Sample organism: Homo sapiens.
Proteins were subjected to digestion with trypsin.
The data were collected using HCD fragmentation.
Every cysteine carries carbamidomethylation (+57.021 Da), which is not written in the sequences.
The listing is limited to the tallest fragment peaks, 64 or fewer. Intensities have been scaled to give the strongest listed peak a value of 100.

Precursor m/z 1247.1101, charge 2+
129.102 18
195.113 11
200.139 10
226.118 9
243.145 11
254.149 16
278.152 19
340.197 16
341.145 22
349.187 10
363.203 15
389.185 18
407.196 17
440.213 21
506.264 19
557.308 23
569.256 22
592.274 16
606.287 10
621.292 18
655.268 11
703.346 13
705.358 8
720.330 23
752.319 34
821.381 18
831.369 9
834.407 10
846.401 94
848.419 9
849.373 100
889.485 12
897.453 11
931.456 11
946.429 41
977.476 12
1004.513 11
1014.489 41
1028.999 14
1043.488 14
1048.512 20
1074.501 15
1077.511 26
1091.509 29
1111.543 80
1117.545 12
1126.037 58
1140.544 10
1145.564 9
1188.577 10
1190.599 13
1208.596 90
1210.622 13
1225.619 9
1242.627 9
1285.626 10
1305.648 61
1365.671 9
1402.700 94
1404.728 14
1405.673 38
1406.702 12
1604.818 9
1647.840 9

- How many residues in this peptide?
  24 residues long.

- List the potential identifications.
  [Carbamyl]-AKPPPGGGEQEPPPPPAPQDVEMK
How sure: 99%

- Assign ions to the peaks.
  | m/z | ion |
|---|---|
| 278.152 | y2 |
| 407.196 | y3 |
| 506.264 | y4 |
| 621.292 | y5 |
| 846.401 | y7 |
| 1014.489 | y9 |
| 1111.543 | y10 |
| 1208.596 | y11 |
| 1305.648 | y12 |
| 1402.700 | y13 |
| 1077.511 | y21 2+ |
| 1126.037 | y22 2+ |
| 243.145 | b2 |
| 340.197 | b3 |
| 834.407 | b9 |
| 1091.509 | b11 |
| 1285.626 | b13 |
| 129.102 | y1-H2O |
| 389.185 | y3-H2O |
| 226.118 | b2-NH3 |
| 195.113 | PP internal |
| 341.145 | PQD internal |
| 349.187 | PPPG internal |
| 363.203 | PPPA internal |
| 440.213 | PQDV internal |
| 557.308 | PPPPPA internal |
| 569.256 | PQDVE internal |
| 606.287 | PPAPQD internal |

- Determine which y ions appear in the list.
  y2, y3, y4, y5, y7, y9, y10, y11, y12, y13, y21 and y22.

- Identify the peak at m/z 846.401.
  mz=846.401; ion=y7; description=the last 7 residues (PQDVEMK), charge 1+